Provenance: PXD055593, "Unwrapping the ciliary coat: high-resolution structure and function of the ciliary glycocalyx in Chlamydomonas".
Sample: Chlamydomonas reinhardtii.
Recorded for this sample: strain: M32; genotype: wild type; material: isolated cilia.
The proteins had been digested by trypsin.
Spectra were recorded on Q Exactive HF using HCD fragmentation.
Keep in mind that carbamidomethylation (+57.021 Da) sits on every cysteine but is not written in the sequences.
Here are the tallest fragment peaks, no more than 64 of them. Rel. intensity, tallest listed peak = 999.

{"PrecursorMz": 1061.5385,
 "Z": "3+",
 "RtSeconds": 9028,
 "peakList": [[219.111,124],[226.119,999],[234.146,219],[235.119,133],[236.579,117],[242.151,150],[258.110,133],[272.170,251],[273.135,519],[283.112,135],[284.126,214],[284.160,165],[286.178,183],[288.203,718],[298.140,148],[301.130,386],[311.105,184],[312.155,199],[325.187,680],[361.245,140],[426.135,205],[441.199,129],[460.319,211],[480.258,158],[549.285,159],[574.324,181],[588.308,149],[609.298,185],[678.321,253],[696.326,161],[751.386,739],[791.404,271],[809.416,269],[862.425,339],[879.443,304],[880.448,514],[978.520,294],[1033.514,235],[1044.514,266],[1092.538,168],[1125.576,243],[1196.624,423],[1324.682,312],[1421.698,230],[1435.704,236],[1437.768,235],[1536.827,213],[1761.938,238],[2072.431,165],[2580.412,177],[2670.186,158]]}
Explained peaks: [(219.111, "int. AF"), (226.119, "int. PQ"), (235.119, "int. PH"), (242.151, "int. LQ"), (258.110, "int. EAG"), (284.126, "int. APD"), (286.178, "a3"), (288.203, "y2"), (312.155, "int. PDV"), (325.187, "int. PQV"), (441.199, "int. PDVE"), (480.258, "b10-H2O^2"), (609.298, "b6"), (678.321, "b7-H2O"), (696.326, "b7"), (751.386, "y6"), (791.404, "b8-H2O"), (809.416, "b8"), (862.425, "b9-H2O"), (879.443, "y7"), (880.448, "b9"), (978.520, "y8"), (1092.538, "b11"), (1125.576, "y9"), (1196.624, "y10"), (1324.682, "y11"), (1421.698, "b14"), (1437.768, "y12"), (1536.827, "y13"), (1761.938, "y15")]
Peptide: IEAGHTSIAPDVETPQVLQAFVQPHNDLR
Estimated confidence: 0.90
Molecular formula: C140H220N40O45
Mass error: -6.9 ppm
Explained intensity: 68%
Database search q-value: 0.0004
Protein match: Uncharacterized protein (CHLRE_02g091900v5, A0A2K3E1D8)
Protein positions: 113-141
Species: Chlamydomonas reinhardtii
Measured neutral mass: 3181.594 Da